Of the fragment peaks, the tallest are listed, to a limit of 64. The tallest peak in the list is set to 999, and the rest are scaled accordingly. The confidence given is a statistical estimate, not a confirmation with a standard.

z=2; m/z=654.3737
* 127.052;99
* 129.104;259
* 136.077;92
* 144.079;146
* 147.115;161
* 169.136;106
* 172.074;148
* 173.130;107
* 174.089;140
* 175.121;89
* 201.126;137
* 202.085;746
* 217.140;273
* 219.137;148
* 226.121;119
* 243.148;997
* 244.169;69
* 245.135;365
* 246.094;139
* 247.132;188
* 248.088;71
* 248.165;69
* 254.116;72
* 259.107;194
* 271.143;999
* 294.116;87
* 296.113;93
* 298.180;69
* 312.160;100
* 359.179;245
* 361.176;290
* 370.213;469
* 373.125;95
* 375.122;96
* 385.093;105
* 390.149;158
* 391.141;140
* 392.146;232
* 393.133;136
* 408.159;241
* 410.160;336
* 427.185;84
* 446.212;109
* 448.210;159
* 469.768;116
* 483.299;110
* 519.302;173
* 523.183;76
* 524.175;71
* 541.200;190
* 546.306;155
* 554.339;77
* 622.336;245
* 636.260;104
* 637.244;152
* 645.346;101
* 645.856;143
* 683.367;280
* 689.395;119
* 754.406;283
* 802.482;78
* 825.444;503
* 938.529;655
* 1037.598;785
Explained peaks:
y1 175.121
y5 546.306
y6 683.367
y7 754.406
y8 825.444
y9 938.529
y9^2 469.768
y10 1037.598
y10^2 519.302
b1 172.074
b2 271.143
b3 370.213
b4 483.299
b5 554.339
b2-17 254.116
a1 144.079
a2 243.148
precursor-17^2 645.856
internal SL-28 173.130
internal NS-28 174.089
internal SL 201.126
internal NS 202.085
internal GNS 259.107
Rank 1: (cam)-NVVIAAHGNSLR (80%) / other (20%)
Measured neutral mass: 1306.733 Da

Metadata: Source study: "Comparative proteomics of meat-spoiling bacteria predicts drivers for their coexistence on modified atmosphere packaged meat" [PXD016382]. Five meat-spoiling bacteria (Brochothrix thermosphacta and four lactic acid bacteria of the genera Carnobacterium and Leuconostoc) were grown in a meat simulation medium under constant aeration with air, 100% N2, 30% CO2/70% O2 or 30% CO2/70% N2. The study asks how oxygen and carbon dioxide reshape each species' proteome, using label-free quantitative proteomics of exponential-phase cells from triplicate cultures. The sample: material: bacterial cells; medium: meat simulation medium; time: exponential growth phase. The peptides come from proteins digested with trypsin. MS/MS on Q Exactive HF-X, fragmentation by HCD.